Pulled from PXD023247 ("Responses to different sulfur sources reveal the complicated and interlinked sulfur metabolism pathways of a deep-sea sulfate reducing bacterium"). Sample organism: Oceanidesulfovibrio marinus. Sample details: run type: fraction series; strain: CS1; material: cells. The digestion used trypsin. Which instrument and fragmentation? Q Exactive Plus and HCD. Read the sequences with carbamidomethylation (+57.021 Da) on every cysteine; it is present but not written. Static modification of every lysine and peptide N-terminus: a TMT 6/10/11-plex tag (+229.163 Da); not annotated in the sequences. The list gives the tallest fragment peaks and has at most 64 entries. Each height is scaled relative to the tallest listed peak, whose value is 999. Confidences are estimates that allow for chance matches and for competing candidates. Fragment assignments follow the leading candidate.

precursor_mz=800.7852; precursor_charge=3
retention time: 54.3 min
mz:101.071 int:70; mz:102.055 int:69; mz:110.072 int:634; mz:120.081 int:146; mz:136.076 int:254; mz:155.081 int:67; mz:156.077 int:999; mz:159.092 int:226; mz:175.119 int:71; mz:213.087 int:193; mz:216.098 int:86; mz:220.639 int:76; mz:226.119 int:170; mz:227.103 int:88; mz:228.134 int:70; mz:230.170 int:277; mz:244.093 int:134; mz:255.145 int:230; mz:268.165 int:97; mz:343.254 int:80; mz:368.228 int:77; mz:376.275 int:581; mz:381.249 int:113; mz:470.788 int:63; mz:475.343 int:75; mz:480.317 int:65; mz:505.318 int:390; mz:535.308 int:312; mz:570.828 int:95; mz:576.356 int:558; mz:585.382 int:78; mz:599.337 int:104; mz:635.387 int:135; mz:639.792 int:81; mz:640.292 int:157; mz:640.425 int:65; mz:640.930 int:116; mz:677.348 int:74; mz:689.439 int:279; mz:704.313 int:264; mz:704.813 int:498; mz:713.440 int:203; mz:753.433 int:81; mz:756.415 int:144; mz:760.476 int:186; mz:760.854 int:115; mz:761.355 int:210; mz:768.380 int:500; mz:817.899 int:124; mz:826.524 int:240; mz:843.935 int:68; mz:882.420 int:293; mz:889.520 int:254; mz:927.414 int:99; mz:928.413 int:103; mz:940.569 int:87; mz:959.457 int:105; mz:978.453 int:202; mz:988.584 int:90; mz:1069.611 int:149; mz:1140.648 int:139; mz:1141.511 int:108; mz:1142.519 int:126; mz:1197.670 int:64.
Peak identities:
- 376.275: y_1 +K
- 505.318: y_2 +E
- 576.356: y_3 +A
- 689.439: y_4 +L
- 760.476: y_5 +A
- 889.520: y_6 +E
- 988.584: y_7 +V
- 343.254: b_1 +I
- 585.382: b_3 +LE
- 713.440: b_4 +Q
- 826.524: b_5 +I
- 940.569: b_6 +N
- 1069.611: b_7 +E
- 1140.648: b_8 +A
- 1197.670: b_9 +G
- 216.098: int(AGS)
- 101.071: immonium Q
- 102.055: immonium E
- 230.170: tag ion
Candidate: ILEQINEAGSQVEALAEK
Probability correct: 99%
Modified residues: only the fixed ones | Molecular formula: C99[13C]8H180N24[15N]2O35 | Error: +1.0 ppm | Matched intensity: 33% | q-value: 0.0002 | Neutral mass: 2399.334 Da